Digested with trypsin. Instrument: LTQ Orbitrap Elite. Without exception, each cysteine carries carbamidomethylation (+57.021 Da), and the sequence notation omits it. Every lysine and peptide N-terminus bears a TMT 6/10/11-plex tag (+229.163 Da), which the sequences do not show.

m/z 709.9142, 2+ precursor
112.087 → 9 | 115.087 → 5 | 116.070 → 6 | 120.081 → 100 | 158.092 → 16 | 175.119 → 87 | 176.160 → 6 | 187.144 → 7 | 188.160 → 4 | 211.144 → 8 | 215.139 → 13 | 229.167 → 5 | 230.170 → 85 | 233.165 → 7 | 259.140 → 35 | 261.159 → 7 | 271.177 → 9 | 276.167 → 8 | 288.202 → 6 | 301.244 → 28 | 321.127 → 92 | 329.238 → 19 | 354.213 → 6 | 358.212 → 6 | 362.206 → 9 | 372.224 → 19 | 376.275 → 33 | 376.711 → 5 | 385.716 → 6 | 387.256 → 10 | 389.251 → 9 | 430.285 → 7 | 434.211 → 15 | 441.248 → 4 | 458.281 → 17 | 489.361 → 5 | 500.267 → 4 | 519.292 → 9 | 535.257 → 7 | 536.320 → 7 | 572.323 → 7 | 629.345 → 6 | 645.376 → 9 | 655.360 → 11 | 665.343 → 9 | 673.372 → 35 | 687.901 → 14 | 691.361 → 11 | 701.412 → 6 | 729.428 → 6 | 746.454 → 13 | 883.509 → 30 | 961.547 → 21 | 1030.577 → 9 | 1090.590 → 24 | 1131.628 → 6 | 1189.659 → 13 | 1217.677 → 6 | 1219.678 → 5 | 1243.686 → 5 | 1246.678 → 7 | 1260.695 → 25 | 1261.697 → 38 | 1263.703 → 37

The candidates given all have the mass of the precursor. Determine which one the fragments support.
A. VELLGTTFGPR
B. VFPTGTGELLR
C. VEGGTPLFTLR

Select C (VEGGTPLFTLR). Totals of matched b and y ions: 5 for A, 5 for B and 14 for C.

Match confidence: 99%
Marked peaks: 112.087: Imm-R-NH3; 120.081: Imm-F; 158.092: y1-NH3; 175.119: y1; 187.144: internal TL-CO; 211.144: internal PL; 215.139: internal TL; 230.170: intact tag; 233.165: internal LF-CO; 261.159: internal LF; 271.177: y2-NH3; 288.202: y2; 301.244: a1; 329.238: b1; 358.212: internal PLF; 362.206: internal LFT; 372.224: y3-NH3; 389.251: y3; 430.285: a2; 458.281: b2; 519.292: y4-NH3; 536.320: y4; 572.323: b4; 645.376: a5; 655.360: b5-H2O; 673.372: b5; 729.428: y6-NH3; 746.454: y6; 883.509: b7; 961.547: y9; 1030.577: b8; 1090.590: y10; 1131.628: b9